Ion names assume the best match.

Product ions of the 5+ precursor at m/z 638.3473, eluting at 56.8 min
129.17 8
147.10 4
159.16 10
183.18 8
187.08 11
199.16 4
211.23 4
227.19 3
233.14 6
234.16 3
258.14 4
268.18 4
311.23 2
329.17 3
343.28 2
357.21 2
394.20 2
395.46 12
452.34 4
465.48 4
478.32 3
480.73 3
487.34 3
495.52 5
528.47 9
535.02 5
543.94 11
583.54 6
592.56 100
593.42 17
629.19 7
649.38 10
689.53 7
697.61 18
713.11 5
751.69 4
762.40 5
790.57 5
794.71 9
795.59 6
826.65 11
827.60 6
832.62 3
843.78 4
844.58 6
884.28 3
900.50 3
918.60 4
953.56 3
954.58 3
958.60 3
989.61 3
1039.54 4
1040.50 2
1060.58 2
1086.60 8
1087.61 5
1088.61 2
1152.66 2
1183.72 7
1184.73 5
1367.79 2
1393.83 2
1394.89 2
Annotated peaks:
- y1, 147.10
- y4, 487.34
- y6, 689.53
- y7, 790.57
- y8, 918.60
- y9^2+, 495.52
- y10, 1086.60
- y10^2+, 543.94
- y11, 1183.72
- y11^2+, 592.56
- y13, 1393.83
- y13^2+, 697.61
- b2, 187.08
- b4, 357.21
- y1-H2O, 129.17
- y8-H2O, 900.50
- b3-H2O, 268.18
- a2, 159.16
- y10 isotope, 1087.61
- y11 isotope, 1184.73
- y13 isotope, 1394.89
Assignment: VSVAAGSEEDHKLGTLSLPLPPAQTSDRLAK
Certainty: highly likely
Modifications: none
Molecular formula: C138H231N39O47
Intensity explained: 52%
Backbone bonds with an ion: 11 of 30
Protein's organism: Homo sapiens
Order not fixed by the main ion series: V1-S2, V3-A4, A5-L18, P19-L20, S26-D27, R28-A30

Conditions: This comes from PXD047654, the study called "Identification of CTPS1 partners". The material is from Homo sapiens. The study asks which proteins associate with the CTP synthetase CTPS1. GFP-tagged CTPS1 or GFP alone was stably expressed in CTPS1-knockout HEK293T cells and pulled down with anti-GFP beads for interactor identification by LC-MS/MS, with four independent samples per bait. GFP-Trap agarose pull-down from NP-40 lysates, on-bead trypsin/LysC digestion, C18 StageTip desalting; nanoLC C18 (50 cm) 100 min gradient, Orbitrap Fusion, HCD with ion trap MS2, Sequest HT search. Experimental condition: strain: HEK293T; material: cells; extract: GFP-Trap immunoprecipitate, on-bead tryptic digest. Peptides were generated by digestion with trypsin. Tandem mass spectra were obtained on Orbitrap Fusion by means of HCD fragmentation. Expect fragment mass errors of up to 0.5 m/z.